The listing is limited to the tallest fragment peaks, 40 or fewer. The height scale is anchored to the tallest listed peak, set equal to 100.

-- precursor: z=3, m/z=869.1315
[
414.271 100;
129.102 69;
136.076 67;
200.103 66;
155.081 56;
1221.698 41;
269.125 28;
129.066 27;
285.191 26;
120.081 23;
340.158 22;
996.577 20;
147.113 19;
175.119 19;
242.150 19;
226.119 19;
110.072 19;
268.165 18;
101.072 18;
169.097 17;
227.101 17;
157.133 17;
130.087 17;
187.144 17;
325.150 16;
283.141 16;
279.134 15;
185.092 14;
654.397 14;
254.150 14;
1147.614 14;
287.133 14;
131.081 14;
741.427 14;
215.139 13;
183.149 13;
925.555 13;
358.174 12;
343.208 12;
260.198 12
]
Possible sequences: {"AGAISASGPELQGAGHSKLQVTMPGIK": "uncertain"}
Neutral mass: 2604.373 Da
Annotation: 414.271 (y4); 129.102 (y1-H2O); 200.103 (b3); 129.066 (b2); 147.113 (y1); 242.150 (int(GAI)); 110.072 (imm(H)); 268.165 (int(PGI)); 101.072 (a2); 130.087 (y1-NH3); 260.198 (y2)

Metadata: Sample: Homo sapiens. Peptides were generated by digestion with trypsin. Ion dissociation was performed by HCD.